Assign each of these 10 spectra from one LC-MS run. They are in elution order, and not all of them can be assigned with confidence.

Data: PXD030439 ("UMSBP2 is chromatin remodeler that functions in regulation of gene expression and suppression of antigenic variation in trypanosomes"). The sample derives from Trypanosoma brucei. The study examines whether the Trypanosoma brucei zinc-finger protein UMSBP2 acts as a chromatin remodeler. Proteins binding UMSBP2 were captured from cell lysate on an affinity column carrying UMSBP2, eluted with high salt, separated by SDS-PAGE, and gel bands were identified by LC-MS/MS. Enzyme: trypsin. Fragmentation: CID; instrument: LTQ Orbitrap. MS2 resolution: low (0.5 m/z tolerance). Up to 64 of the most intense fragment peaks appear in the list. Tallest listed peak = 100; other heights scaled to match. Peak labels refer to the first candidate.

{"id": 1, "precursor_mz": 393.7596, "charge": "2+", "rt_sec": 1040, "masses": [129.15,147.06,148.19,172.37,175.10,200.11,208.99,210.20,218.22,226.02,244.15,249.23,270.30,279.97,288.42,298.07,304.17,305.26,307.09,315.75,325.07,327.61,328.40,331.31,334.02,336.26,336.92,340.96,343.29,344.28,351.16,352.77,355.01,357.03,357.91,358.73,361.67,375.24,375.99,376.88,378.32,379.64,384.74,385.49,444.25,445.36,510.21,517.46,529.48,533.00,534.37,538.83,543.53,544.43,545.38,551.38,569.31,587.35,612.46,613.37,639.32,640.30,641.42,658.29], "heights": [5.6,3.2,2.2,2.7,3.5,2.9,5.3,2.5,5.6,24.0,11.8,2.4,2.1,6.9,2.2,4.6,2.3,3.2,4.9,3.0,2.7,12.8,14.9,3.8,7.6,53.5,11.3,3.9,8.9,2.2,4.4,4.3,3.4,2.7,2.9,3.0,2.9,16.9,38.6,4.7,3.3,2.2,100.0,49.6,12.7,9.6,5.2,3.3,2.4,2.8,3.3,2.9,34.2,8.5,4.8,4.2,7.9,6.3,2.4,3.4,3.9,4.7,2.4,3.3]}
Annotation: y1-H2O 129.15, y1 147.06, y2 218.22, b2-H2O 226.02, b2 244.15, y3 331.31, y6++ 336.26, b3 343.29, prec-H2O++ 384.74, y4 444.25, y5 543.53, y5 isotope 544.43, b5-H2O 551.38, b5 569.31
Plausible peptides:
#1 DKVLIAK: 0.90

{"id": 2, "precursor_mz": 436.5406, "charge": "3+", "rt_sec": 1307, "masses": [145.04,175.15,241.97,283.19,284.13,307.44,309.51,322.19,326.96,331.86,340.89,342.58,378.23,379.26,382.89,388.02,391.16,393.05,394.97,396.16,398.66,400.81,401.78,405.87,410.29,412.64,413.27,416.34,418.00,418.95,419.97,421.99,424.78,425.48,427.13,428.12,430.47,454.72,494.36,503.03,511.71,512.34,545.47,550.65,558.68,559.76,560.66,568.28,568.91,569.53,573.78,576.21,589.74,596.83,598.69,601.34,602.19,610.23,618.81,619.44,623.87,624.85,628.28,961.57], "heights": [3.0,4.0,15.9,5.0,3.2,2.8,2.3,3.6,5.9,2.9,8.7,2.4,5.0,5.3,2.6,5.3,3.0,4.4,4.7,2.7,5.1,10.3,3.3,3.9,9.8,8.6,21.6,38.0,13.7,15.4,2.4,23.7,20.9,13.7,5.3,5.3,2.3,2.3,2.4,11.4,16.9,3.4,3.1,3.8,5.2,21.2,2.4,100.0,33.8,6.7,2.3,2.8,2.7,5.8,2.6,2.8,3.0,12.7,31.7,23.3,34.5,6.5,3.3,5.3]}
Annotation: no assignments
Plausible peptides: no confident match

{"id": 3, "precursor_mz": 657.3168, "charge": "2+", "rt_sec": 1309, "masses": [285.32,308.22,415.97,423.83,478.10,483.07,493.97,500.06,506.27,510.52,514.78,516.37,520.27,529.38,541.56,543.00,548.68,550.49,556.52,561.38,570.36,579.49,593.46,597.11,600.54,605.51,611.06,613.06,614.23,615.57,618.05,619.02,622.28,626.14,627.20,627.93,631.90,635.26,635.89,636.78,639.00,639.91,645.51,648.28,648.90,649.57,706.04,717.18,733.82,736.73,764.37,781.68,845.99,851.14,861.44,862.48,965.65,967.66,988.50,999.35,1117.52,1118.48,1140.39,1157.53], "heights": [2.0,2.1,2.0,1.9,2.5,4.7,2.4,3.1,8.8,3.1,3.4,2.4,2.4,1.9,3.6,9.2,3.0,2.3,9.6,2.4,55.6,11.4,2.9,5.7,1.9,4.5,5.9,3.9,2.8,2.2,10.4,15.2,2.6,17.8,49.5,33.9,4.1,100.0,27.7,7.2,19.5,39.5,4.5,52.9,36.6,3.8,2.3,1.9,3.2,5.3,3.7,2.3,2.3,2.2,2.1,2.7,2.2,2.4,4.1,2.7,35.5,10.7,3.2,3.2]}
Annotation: no assignments
Plausible peptides: no peptide assigned

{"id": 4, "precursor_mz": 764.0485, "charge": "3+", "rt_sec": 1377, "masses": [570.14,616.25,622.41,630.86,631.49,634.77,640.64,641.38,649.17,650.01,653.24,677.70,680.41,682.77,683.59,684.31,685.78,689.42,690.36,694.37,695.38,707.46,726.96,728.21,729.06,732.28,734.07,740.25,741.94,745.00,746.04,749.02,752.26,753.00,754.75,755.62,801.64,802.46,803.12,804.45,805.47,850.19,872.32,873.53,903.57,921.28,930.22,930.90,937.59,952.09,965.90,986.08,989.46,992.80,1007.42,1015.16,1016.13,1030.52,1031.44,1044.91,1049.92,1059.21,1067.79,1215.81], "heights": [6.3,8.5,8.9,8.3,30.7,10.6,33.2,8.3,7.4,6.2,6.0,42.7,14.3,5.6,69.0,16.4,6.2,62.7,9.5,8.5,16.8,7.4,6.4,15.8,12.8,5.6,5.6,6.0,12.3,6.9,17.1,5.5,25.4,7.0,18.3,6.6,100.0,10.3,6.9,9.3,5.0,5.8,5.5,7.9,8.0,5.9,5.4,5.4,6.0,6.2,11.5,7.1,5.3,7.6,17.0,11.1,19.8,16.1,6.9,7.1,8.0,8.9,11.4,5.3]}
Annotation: b11++ 616.25, y12++ 630.86, y18+++ 640.64, y19+++ 683.59, y7 689.42, y7 isotope 690.36, b12++ 694.37, y13++ 695.38, y14++ 745.00, b14++ 801.64, y8 804.45, y8 isotope 805.47, y9 903.57, b17++ 930.22, b18++ 965.90, b19++ 1015.16, b9 1030.52, b9 isotope 1031.44
Plausible peptides:
#1 IEEC[Carbamidomethyl]GGRVESNRVDGSLAVSR: 0.98

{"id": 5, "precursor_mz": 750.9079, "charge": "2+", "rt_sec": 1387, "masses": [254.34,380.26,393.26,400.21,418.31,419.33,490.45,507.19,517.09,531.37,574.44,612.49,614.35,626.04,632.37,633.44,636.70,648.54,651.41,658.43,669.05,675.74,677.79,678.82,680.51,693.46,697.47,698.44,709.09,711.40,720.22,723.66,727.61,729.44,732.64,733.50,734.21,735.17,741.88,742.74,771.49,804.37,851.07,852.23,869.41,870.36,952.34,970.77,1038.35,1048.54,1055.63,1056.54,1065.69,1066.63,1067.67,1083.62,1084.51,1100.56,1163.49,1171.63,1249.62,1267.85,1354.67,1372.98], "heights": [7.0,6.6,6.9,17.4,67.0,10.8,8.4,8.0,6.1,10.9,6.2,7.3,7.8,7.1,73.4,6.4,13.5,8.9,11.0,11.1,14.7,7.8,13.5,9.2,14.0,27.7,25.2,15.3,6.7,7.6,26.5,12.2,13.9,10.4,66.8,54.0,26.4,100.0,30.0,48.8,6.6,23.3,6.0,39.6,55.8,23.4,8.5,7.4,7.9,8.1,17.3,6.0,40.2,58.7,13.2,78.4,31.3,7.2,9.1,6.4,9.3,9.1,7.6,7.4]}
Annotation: no assignments
Plausible peptides: no confident match

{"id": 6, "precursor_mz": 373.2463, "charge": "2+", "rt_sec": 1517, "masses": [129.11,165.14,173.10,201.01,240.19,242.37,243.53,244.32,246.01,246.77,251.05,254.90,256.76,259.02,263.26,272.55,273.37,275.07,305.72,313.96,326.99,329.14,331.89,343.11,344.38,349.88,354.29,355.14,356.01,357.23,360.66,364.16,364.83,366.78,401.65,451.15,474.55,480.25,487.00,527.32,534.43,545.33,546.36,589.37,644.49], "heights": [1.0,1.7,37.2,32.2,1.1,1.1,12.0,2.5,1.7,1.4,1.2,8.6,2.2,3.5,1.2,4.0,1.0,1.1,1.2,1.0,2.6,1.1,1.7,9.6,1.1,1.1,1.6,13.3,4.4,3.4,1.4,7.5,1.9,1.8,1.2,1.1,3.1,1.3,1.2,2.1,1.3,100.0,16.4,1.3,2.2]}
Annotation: no assignments
Plausible peptides: no peptide assigned

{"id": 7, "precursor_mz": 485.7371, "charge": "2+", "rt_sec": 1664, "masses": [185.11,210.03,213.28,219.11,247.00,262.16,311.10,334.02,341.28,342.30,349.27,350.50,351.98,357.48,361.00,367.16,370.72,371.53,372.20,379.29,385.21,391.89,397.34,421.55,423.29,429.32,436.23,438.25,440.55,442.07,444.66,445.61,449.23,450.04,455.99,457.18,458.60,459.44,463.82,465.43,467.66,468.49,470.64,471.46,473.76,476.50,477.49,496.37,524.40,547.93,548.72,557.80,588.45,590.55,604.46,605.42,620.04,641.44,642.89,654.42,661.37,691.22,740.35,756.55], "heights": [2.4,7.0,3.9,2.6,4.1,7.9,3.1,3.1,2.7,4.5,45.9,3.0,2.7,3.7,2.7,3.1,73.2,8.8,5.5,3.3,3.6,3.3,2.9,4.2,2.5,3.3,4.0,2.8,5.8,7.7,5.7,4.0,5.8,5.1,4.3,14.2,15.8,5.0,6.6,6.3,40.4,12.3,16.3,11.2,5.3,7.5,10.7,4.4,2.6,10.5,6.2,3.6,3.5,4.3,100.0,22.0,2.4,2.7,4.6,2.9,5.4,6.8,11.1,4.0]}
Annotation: y2 262.16, y3 349.27, y6++ 370.72, b4-H2O 457.18, y6 740.35
Plausible peptides:
#1 ETPFFSSR: 0.95

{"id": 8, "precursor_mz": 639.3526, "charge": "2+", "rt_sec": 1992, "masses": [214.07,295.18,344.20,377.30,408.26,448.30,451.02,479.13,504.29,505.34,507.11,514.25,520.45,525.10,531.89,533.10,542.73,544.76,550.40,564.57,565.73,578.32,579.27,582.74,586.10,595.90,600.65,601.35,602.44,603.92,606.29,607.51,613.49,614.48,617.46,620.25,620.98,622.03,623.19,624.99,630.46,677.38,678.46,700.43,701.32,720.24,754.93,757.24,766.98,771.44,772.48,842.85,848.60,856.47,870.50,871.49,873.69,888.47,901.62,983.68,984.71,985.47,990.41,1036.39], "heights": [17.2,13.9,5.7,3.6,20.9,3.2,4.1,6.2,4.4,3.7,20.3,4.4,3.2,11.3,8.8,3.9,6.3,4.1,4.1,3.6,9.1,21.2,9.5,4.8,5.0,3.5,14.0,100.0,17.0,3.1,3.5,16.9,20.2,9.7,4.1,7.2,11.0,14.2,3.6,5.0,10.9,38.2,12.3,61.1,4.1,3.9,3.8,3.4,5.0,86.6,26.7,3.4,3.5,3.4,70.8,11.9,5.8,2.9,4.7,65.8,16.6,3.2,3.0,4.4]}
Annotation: no assignments
Plausible peptides: unidentified

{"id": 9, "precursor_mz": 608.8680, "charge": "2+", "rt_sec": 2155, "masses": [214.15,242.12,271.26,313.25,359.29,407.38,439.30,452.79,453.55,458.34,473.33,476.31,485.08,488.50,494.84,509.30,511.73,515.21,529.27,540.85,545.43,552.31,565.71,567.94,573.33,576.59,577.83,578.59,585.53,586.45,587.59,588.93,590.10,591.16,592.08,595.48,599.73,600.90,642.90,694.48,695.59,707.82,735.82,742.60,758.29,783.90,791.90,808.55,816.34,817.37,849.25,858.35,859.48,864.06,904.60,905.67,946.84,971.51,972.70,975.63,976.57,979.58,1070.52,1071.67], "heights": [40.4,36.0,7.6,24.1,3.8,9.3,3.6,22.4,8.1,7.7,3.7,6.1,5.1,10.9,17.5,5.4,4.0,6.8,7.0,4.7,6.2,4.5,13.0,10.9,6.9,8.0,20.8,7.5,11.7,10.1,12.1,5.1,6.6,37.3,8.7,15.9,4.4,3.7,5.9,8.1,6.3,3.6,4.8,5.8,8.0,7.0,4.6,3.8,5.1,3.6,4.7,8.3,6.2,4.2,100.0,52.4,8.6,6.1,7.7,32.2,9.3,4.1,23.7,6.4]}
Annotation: no assignments
Plausible peptides: none found

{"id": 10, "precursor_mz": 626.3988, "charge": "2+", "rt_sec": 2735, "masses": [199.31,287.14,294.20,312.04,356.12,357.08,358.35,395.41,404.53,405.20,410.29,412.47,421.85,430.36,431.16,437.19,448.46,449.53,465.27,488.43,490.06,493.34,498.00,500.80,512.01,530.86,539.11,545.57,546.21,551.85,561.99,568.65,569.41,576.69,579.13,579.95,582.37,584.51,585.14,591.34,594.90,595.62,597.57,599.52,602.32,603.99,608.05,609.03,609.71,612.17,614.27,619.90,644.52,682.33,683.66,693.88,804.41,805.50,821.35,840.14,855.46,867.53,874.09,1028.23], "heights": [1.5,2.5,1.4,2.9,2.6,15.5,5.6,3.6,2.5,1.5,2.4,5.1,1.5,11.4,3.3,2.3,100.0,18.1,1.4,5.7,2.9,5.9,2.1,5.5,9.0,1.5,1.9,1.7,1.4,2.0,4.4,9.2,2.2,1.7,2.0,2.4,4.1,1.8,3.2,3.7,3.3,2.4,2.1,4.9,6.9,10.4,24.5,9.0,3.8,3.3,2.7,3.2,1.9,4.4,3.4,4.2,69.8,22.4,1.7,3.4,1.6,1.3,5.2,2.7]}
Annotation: no assignments
Plausible peptides: no confident match